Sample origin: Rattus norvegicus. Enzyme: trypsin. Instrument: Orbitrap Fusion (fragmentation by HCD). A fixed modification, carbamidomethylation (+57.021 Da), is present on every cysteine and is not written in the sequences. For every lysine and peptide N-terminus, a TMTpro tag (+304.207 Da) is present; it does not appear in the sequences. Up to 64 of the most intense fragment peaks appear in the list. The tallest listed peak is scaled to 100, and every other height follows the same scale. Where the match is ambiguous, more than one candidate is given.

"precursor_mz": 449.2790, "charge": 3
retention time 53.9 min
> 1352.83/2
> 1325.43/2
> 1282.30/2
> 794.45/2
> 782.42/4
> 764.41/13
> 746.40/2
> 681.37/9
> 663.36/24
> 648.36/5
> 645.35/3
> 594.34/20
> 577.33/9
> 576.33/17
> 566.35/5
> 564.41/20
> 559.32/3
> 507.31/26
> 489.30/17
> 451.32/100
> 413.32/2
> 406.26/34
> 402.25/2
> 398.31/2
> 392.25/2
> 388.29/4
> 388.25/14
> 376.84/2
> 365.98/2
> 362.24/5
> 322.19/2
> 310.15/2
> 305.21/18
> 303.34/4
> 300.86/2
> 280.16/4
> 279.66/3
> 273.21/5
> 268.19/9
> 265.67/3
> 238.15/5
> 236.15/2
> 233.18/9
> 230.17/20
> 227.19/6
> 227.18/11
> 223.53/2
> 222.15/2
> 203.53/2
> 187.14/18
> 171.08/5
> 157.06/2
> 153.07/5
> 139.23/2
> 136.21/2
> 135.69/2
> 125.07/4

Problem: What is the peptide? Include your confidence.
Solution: {"TTSSTLK": 0.85, "TTSSTIK": 0.15}
The sequence fits with Ile and with Leu.

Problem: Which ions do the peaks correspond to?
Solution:
ion	m/z
y1	451.32
b1	406.26
b2	507.31
b4-H2O	663.36
b3	594.34
y2	564.41
tag ion	305.21
b2-H2O	489.30
b3-H2O	576.33
b5-H2O	764.41
b4	681.37
a3	566.35
b5	782.42

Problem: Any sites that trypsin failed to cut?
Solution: None were missed.